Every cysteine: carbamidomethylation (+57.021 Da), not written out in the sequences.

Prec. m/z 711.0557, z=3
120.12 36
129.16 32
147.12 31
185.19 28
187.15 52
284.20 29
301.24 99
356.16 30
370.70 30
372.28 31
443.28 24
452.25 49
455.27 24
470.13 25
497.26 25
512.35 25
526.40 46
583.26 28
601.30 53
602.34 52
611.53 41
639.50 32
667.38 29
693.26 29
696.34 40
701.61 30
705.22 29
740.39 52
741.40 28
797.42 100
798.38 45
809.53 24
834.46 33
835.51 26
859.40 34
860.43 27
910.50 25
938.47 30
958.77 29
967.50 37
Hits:
  NKLPGEGNAGLLGLGPEAAAPGK - secure
Chemical formula: C93H155N27O30 | Monoisotopic mass: 2130.1433 Da | Cleavages seen: 12 of 22 | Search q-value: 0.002 | Neutral mass: 2130.145 Da | Peptide ends: one end was not made by the enzyme | Order not shown by the fragments: N1-L3, P4-G10, P16-E17, P21-G22
Fragment matches: 147.12 is y1 +K, 301.24 is y3 +PG, 372.28 is y4 +A, 443.28 is y5 +A, 740.39 is y8 +PEA, 370.70 is y8(2+), 797.42 is y9 +G, 910.50 is y10 +L, 967.50 is y11 +G, 356.16 is b3 +NKL, 938.47 is b10, 526.40 is b11(2+) +L, 583.26 is b12(2+) +L, 611.53 is b13(2+) +G, 809.53 is b17(2+), 129.16 is y1-18, 284.20 is y3-17, 497.26 is y6-17, 696.34 is b7 or b15(2+), 705.22 is precursor-18(3+), 741.40 is y8 isotope, 798.38 is y9 isotope

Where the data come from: Peptides were generated by digestion with trypsin. Fragmentation method: HCD. Expect fragment mass errors of up to 0.5 m/z.